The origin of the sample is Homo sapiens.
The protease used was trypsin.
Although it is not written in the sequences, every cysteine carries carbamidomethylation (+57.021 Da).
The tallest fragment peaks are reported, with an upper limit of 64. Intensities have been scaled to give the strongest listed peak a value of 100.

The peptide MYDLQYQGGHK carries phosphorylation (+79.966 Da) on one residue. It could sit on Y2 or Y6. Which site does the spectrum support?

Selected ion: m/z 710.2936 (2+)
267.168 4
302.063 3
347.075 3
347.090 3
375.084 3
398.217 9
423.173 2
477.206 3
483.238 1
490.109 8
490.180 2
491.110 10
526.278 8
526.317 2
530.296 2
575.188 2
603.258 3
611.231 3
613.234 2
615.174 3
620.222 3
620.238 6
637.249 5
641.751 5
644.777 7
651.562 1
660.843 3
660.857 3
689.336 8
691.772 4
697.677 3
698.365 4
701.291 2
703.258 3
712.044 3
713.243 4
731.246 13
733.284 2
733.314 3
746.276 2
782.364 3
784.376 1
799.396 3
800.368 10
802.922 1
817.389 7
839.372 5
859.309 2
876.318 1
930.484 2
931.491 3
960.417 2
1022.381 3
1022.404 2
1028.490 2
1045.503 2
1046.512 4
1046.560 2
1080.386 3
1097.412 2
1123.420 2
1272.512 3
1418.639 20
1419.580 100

The assignment to Y2 agrees with b3 at 490.109, y6 at 689.336 and b5 at 731.246, while the assignment to Y6 does not. Modified at Y2: MY(+79.97)DLQYQGGHK.

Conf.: 0.99
What each peak is:
1419.580  prec
731.246  b5
800.368  y7-NH3
398.217  y4
490.109  b3
526.278  y5
689.336  y6
817.389  y7
644.777  y10++
637.249  b10++
713.243  b5-H2O
1022.381  b7
703.258  a5
347.090  a2
375.084  b2
701.291  prec-H2O++
930.484  y8
1028.490  y9-NH3
1045.503  y9
876.318  b6-H2O